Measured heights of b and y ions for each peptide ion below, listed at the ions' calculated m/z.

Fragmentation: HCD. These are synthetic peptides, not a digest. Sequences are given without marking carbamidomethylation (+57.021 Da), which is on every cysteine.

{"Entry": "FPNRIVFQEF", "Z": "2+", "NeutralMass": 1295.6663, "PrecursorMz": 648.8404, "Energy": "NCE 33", "msms": [[166.086,700,"y1"],[245.128,50,"b2"],[295.129,70,"y2"],[314.682,60,"b5(2+)"],[359.171,20,"b3"],[364.216,160,"b6(2+)"],[423.187,50,"y3"],[437.750,80,"b7(2+)"],[501.780,130,"b8(2+)"],[515.273,290,"b4"],[566.301,80,"b9(2+)"],[570.256,30,"y4"],[575.306,50,"y9(2+)"],[628.357,280,"b5"],[727.425,1000,"b6"],[874.493,670,"b7"],[938.509,30,"y7"],[1002.552,490,"b8"],[1052.552,120,"y8"],[1131.595,170,"b9"],[1149.605,100,"y9"]]}

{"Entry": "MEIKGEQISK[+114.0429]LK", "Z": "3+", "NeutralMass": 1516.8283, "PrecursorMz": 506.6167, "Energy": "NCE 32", "msms": [[147.113,90,"y1"],[260.197,160,"y2"],[261.090,320,"b2"],[295.187,20,"y4(2+)"],[344.670,20,"b6(2+)"],[351.729,10,"y5(2+)"],[374.174,50,"b3"],[408.700,40,"b7(2+)"],[502.269,10,"b4"],[502.335,210,"y3"],[559.291,20,"b5"],[572.838,470,"y9(2+)"],[589.367,1000,"y4"],[629.380,350,"y10(2+)"],[686.369,20,"b11(2+)"],[688.333,90,"b6"],[693.901,240,"y11(2+)"],[702.451,290,"y5"],[816.392,220,"b7"],[830.509,60,"y6"],[929.476,10,"b8"],[959.552,60,"y7"],[1016.573,360,"y8"],[1144.668,50,"y9"]]}

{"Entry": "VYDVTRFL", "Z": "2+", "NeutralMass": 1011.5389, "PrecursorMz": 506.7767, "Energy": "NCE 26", "msms": [[263.139,150,"b2"],[279.170,20,"y2"],[378.166,120,"b3"],[435.271,20,"y3"],[457.243,40,"y7(2+)"],[536.319,170,"y4"],[635.388,170,"y5"],[734.383,30,"b6"],[750.414,1000,"y6"],[881.452,10,"b7"],[913.478,250,"y7"]]}

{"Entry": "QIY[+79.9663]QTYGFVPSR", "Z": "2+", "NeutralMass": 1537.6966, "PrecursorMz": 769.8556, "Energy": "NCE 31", "msms": [[175.119,120,"y1"],[242.150,80,"b2"],[262.151,30,"y2"],[359.204,1000,"y3"],[458.272,260,"y4"],[485.180,130,"b3"],[605.341,100,"y5"],[613.238,30,"b4"],[662.362,560,"y6"],[825.425,420,"y7"],[926.473,370,"y8"],[1054.532,190,"y9"],[1297.561,340,"y10"]]}

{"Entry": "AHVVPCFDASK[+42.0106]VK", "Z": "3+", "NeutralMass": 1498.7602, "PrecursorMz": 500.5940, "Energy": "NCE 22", "msms": [[147.113,60,"y1"],[209.103,50,"b2"],[246.181,50,"y2"],[252.650,50,"b5(2+)"],[287.682,40,"y5(2+)"],[308.172,180,"b3"],[332.665,270,"b6(2+)"],[345.195,80,"y6(2+)"],[406.200,90,"b7(2+)"],[407.240,740,"b4"],[416.287,100,"y3"],[418.729,190,"y7(2+)"],[463.713,110,"b8(2+)"],[498.745,10,"y8(2+)"],[499.232,80,"b9(2+)"],[503.319,450,"y4"],[504.293,140,"b5"],[542.748,10,"b10(2+)"],[547.271,270,"y9(2+)"],[574.356,670,"y5"],[627.800,30,"b11(2+)"],[664.324,720,"b6"],[677.335,20,"b12(2+)"],[689.383,1000,"y6"],[811.392,60,"b7"],[836.451,440,"y7"],[926.419,70,"b8"],[996.482,20,"y8"],[997.456,20,"b9"]]}

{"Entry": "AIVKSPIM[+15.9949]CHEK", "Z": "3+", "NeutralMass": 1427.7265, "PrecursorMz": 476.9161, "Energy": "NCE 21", "msms": [[185.128,160,"b2"],[284.197,10,"b3"],[298.692,30,"b6(2+)"],[360.644,10,"y5(2+)"],[465.712,10,"y7(2+)"],[509.228,60,"y8(2+)"],[573.276,140,"y9(2+)"],[596.377,20,"b6"],[622.810,1000,"y10(2+)"],[641.818,20,"b11(2+)"],[679.352,50,"y11(2+)"],[720.280,50,"y5"],[930.417,20,"y7"],[1017.449,30,"y8"]]}

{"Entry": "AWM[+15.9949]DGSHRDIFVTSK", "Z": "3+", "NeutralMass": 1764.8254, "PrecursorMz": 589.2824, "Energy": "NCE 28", "msms": [[147.113,80,"y1"],[234.145,90,"y2"],[258.124,350,"b2"],[335.193,110,"y3"],[405.159,10,"b3"],[434.261,30,"y4"],[483.274,30,"y8(2+)"],[536.717,30,"b9(2+)"],[551.804,30,"y9(2+)"],[581.329,50,"y5"],[593.259,30,"b10(2+)"],[595.320,20,"y10(2+)"],[623.831,250,"y11(2+)"],[666.793,20,"b11(2+)"],[681.344,380,"y12(2+)"],[694.413,30,"y6"],[716.327,20,"b12(2+)"],[754.862,1000,"y13(2+)"],[809.440,10,"y7"],[847.901,60,"y14(2+)"]]}

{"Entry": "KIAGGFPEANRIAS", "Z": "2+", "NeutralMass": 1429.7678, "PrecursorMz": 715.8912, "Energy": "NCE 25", "msms": [[177.087,20,"y2"],[242.186,220,"b2"],[313.223,130,"b3"],[370.245,50,"b4"],[427.266,70,"b5"],[429.227,60,"y8(2+)"],[446.272,30,"y4"],[560.315,40,"y5"],[571.309,100,"b11(2+)"],[574.335,500,"b6"],[595.302,60,"y12(2+)"],[627.851,190,"b12(2+)"],[631.352,120,"y6"],[651.844,70,"y13(2+)"],[663.370,370,"b13(2+)"],[671.388,10,"b7"],[760.395,30,"y7"],[800.430,50,"b8"],[857.448,1000,"y8"],[871.467,20,"b9"],[985.510,20,"b10"],[1004.516,120,"y9"],[1061.537,130,"y10"],[1118.559,310,"y11"],[1189.596,850,"y12"],[1302.680,180,"y13"]]}

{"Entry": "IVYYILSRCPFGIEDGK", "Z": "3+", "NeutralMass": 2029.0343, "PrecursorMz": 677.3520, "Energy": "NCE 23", "msms": [[147.113,21,"y1"],[204.134,64,"y2"],[213.160,277,"b2"],[319.161,32,"y3"],[376.223,74,"b3"],[431.719,32,"y8(2+)"],[448.204,21,"y4"],[504.797,21,"b8(2+)"],[539.286,53,"b4"],[589.785,32,"y10(2+)"],[618.309,43,"y6"],[633.301,138,"y11(2+)"],[652.370,43,"b5"],[689.843,223,"y12(2+)"],[746.385,266,"y13(2+)"],[765.378,11,"y7"],[827.917,277,"y14(2+)"],[862.430,53,"y8"],[909.448,1000,"y15(2+)"],[958.982,106,"y16(2+)"],[1008.588,11,"b8"],[1022.461,21,"y9"],[1168.618,11,"b9"]]}

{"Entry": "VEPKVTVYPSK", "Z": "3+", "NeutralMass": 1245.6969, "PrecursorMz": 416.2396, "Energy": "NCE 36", "msms": [[147.113,270,"y1"],[166.102,10,"y3(2+)"],[229.118,180,"b2"],[234.145,410,"y2"],[331.198,1000,"y3"],[454.266,20,"b4"],[461.274,20,"y8(2+)"],[494.261,290,"y4"],[593.329,50,"y5"],[654.382,20,"b6"],[694.377,160,"y6"],[793.445,170,"y7"],[921.540,50,"y8"]]}

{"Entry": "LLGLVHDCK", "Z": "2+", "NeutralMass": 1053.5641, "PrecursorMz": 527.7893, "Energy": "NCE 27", "msms": [[147.113,40,"y1"],[227.175,240,"b2"],[284.197,150,"b3"],[307.143,250,"y2"],[329.652,10,"y5(2+)"],[386.195,30,"y6(2+)"],[397.281,40,"b4"],[414.705,320,"y7(2+)"],[422.170,60,"y3"],[471.247,300,"y8(2+)"],[559.229,230,"y4"],[633.408,30,"b6"],[658.298,240,"y5"],[748.435,150,"b7"],[771.382,60,"y6"],[828.403,1000,"y7"],[908.466,10,"b8"],[941.487,120,"y8"]]}

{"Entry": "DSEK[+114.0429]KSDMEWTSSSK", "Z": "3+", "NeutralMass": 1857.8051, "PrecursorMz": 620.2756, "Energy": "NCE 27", "msms": [[147.113,80,"y1"],[203.066,210,"b2"],[234.145,100,"y2"],[321.177,90,"y3"],[332.109,30,"b3"],[348.172,110,"y6(2+)"],[351.674,20,"b5(2+)"],[395.190,20,"b6(2+)"],[408.209,310,"y4"],[452.704,140,"b7(2+)"],[478.213,80,"y8(2+)"],[509.257,730,"y5"],[518.224,60,"b8(2+)"],[574.247,100,"b4"],[579.243,30,"y10(2+)"],[582.745,140,"b9(2+)"],[643.290,170,"y11(2+)"],[675.785,90,"b10(2+)"],[695.336,1000,"y6"],[702.342,60,"b5"],[764.359,390,"y12(2+)"],[789.374,50,"b6"],[824.378,490,"y7"],[828.880,260,"y13(2+)"],[872.396,70,"y14(2+)"],[904.401,130,"b7"],[955.419,230,"y8"],[1035.441,60,"b8"],[1070.446,60,"y9"],[1157.478,60,"y10"],[1164.484,100,"b9"],[1285.573,30,"y11"]]}

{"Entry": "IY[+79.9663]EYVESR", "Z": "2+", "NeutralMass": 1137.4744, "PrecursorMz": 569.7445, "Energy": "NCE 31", "msms": [[175.119,120,"y1"],[262.151,400,"y2"],[357.121,620,"b2"],[391.194,300,"y3"],[486.164,370,"b3"],[490.262,310,"y4"],[649.227,90,"b4"],[653.325,510,"y5"],[748.295,10,"b5"],[782.368,1000,"y6"],[1025.398,990,"y7"]]}